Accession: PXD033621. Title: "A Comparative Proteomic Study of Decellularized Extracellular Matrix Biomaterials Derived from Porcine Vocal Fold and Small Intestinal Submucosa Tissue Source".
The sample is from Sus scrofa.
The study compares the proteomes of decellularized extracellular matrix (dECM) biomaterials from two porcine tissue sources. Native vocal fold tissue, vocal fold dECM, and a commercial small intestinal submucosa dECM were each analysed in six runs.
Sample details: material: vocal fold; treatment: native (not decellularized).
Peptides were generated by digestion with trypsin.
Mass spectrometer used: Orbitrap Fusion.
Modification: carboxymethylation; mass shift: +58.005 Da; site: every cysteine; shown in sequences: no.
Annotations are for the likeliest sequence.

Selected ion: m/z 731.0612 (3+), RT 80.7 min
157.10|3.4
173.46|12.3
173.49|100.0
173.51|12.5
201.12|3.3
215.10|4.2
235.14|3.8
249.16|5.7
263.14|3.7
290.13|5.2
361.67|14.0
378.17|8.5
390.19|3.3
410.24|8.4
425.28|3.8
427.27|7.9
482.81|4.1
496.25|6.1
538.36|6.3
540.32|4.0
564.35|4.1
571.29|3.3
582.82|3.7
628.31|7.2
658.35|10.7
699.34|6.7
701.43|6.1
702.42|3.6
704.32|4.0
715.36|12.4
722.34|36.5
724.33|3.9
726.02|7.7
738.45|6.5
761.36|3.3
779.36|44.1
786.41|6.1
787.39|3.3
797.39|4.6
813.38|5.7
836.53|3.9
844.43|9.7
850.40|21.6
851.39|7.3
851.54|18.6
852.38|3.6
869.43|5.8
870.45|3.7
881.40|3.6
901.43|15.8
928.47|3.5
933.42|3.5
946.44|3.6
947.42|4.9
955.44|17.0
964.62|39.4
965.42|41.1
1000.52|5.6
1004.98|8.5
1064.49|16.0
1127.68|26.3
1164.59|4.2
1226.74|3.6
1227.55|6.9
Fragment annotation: 779.36 (y(7)) | 965.42 (y(9)) | 964.62 (b(9)) | 722.34 (y(6)) | 1127.68 (b(10)) | 850.40 (y(8)) | 851.54 (b(8)) | 1064.49 (y(10)) | 901.43 (y(9)-CH4SO) | 361.67 (y(6)++) | 715.36 (y(7)-CH4SO) | 658.35 (y(6)-CH4SO) | 378.17 (y(3)-NH3) | 410.24 (b(4)-NH3) | 427.27 (b(4)) | 1227.55 (y(11)) | 738.45 (b(7)) | 538.36 (int PTLLL) | 701.43 (int PTLLLY) | 496.25 (y(4)) | 947.42 (y(9)-H2O) | 215.10 (int VD) | 564.35 (b(10)++) | 482.81 (b(9)++) | 235.14 (int YV-CO) | 425.28 (int PTLL) | 263.14 (int YV) | 1226.74 (b(11)) | 761.36 (y(7)-H2O) | 390.19 (y(7)++)
Shortlist:
* KIGQPTLLLYVDAGPETM[+15.9949]TK [0.99]
Chemical formula: C98H163N23O31S
Theoretical neutral mass: 2190.1606 Da
Intensity explained: 58%
Backbone bonds with an ion: 10 of 19
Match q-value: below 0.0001
Neutral mass: 2190.162 Da
Residues the ladder does not order: K1-Q4, P5-L7, P15-E16, T17-K20